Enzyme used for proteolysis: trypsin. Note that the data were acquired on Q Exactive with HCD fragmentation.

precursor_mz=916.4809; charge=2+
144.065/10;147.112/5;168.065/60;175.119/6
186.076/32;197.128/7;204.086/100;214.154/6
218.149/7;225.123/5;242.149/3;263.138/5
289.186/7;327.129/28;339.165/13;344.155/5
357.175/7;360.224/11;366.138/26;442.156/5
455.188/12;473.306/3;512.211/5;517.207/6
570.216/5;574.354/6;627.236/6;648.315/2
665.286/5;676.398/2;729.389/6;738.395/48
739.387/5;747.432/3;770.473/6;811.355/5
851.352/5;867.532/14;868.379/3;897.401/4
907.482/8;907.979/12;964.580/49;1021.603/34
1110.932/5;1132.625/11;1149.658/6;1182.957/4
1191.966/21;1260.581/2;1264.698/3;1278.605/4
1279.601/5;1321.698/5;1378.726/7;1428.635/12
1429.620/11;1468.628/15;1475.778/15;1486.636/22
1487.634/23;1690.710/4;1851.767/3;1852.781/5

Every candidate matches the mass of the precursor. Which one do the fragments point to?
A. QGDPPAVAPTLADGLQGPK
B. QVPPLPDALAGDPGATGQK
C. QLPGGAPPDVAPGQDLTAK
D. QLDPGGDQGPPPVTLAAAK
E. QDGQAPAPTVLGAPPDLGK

QLDPGGDQGPPPVTLAAAK, candidate D. Number of matched b and y ions: 1 for A, 1 for B, 3 for C, 20 for D and 1 for E.

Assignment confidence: very strong
Peak labels:
  147.11 y(1)
  214.15 a(2)
  218.15 y(2)
  225.12 b(2)-NH3
  242.15 b(2)
  289.19 y(3)
  327.13 internal DPGG
  339.17 b(3)-H2O
  357.18 b(3)
  360.22 y(4)
  455.19 internal PGGDQ
  473.31 y(5)
  512.21 internal PGGDQG
  574.35 y(6)
  665.29 b(7)-H2O
  729.39 y(16)-H2O^2
  738.40 y(16)^2
  770.47 y(8)
  811.36 b(8)
  851.35 b(9)-NH3
  867.53 y(9)
  868.38 b(9)
  907.48 parent-H2O^2
  907.98 parent-H2O^2 iso1
  964.58 y(10)
  1021.60 y(11)
  1132.63 y(12)-NH3
  1149.66 y(12)
  1264.70 y(13)
  1321.70 y(14)
  1378.73 y(15)
  1475.78 y(16)